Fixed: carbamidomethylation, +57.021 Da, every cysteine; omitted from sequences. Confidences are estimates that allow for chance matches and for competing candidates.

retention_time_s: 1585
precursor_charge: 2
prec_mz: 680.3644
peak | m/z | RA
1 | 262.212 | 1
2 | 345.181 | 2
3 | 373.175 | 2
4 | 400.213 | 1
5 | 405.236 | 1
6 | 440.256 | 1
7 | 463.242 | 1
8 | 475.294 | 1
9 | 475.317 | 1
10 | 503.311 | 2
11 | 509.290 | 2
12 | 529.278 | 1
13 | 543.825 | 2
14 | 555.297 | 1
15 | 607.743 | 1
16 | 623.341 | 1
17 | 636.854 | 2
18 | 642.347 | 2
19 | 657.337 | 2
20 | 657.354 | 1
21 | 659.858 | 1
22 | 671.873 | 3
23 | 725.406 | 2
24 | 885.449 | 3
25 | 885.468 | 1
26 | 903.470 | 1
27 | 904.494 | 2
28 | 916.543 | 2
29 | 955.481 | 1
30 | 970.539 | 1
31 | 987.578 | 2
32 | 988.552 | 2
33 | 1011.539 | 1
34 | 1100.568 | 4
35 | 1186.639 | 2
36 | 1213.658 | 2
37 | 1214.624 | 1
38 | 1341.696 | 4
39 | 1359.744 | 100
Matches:
  SADVAGRVESQLK	90%
Formula: C56H98N18O21
Observed mass: 1358.714 Da
Order taken from the database: A2-D3, A5-R7, V8-E9, S10-K13
Peaks accounted for: 345.181 -> a4; 373.175 -> b4; 475.294 -> y4; 543.825 -> y10^2; 636.854 -> y12^2; 657.337 -> b7; 885.449 -> b9; 970.539 -> y9-NH3

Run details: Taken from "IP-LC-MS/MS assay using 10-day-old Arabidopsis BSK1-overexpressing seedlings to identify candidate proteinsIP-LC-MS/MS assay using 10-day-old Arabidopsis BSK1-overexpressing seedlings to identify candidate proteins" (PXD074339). The origin of the sample is Arabidopsis thaliana. The sample: material: seedlings; time: 10 days; extract: anti-GFP immunoprecipitation. Protease for the digest: trypsin. Fragmentation: CID; instrument: timsTOF Pro.